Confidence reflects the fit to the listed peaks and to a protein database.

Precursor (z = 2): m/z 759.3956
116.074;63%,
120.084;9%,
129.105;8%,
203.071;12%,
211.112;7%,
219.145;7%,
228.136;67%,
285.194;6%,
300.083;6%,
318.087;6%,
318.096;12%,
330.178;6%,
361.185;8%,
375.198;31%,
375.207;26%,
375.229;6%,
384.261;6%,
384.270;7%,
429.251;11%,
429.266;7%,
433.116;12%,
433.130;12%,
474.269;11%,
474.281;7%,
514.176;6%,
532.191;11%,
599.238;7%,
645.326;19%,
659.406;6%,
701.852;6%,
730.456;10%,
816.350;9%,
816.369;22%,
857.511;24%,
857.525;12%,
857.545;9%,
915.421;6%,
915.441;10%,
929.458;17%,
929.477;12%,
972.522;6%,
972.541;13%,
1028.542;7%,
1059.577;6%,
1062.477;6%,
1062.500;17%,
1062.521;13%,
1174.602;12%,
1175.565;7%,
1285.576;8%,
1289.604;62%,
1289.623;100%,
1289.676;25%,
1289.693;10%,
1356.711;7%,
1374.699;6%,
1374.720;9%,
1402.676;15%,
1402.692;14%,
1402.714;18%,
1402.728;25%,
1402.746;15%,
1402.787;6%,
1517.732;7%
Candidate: LNFVKGVVDSDDLP
How sure: almost certain, 99%
Monoisotopic mass: 1516.7773 Da
Mass error: -0.4 ppm
Explained intensity: 36%
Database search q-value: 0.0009
Protein match: Endoplasmin (HSP90B1, P14625)
Location: 430-443
Protein's organism: Homo sapiens
Neutral mass: 1516.777 Da
Annotated peaks: b2 228.136 | internal VKG 285.194 | internal NFV 361.185 | b3 375.207 | internal VKGV 384.261 | b8^2 429.266 | internal DSDD 433.116 | b4 474.269 | b12^2 645.326 | b13^2 701.852 | b8 857.525 | b9 972.541 | b10 1059.577 | b11 1174.602 | b12 1289.623 | a13 1374.720 | b13 1402.728

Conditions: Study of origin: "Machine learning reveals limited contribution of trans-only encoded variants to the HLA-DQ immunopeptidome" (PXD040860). Organism(s): Homo sapiens. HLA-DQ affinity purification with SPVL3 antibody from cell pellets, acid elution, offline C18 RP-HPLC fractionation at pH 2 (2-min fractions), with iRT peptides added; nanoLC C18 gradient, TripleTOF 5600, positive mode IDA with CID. Recorded for this sample: run type: fraction series; strain: IHW09084; material: HLA-homozygous B lymphoblastoid cells; medium: RPMI with 15% fetal bovine serum and sodium pyruvate; extract: HLA-DQ-bound peptides (SPVL3 antibody affinity eluate); fraction: RP-HPLC fraction 23. Enzyme: none (no digestion step). MS/MS acquired on TripleTOF 5600.